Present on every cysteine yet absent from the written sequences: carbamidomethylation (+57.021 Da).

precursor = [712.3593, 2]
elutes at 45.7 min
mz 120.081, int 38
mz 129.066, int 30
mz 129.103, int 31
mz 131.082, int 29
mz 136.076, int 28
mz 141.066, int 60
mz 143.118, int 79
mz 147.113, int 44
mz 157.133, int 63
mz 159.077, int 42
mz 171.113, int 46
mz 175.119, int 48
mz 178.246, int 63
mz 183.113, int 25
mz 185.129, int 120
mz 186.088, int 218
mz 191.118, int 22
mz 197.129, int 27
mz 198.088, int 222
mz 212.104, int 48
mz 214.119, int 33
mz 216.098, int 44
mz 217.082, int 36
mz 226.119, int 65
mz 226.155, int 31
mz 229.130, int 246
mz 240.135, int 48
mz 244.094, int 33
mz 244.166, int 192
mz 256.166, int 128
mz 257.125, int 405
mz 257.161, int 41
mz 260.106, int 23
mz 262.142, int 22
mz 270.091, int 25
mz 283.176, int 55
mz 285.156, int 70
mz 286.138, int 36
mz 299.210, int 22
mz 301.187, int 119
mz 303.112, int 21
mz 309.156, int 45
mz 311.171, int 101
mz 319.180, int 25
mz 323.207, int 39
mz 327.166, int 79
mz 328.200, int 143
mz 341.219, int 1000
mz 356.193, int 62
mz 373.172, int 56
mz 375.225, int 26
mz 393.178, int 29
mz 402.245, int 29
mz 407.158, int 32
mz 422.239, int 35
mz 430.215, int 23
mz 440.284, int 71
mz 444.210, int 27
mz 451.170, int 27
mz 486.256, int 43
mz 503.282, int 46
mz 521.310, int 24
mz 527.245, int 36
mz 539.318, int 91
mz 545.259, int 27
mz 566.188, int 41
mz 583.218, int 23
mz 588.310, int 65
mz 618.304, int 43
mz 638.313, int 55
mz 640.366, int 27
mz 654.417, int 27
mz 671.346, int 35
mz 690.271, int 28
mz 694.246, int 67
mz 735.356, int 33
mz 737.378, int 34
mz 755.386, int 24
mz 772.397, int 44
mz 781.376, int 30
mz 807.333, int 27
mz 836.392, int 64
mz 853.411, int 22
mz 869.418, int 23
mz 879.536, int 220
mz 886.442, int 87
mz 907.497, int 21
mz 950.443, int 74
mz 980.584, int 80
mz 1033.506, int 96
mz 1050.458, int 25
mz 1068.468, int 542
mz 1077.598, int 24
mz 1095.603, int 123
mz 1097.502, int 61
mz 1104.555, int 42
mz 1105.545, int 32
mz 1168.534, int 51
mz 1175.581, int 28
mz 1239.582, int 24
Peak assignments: y(1) at 175.119, y(3) at 402.245, y(6) at 735.356, y(8) at 950.443, y(9) at 1097.502, y(10) at 1168.534, y(11) at 1239.582, b(2) at 185.129, b(3) at 256.166, b(6) at 588.310, b(8) at 836.392, y(7)-CH4SO at 772.397, y(8)-CH4SO at 886.442, y(9)-CH4SO at 1033.506, y(11)-CH4SO at 1175.581, b(7)-H2O at 671.346, a(2) at 157.133, imm(F) at 120.081
Sequence: LAAAFNTM[+15.9949]GENLR - good
Elemental formula: C60H98N18O20S
Monoisotopic mass: 1422.6925 Da
Error: +8.1 ppm
Matched intensity: 15%
Bond coverage: 9 of 12
Precursor neutral mass: 1422.704 Da
Order taken from the database: L1-A2, G9-E10, N11-L12

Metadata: Species: Moorella thermoacetica ATCC 39073. Experimental condition: strain: ATCC 39073. Protease for the digest: trypsin. Fragment spectra were generated by HCD and measured on Orbitrap Fusion Lumos.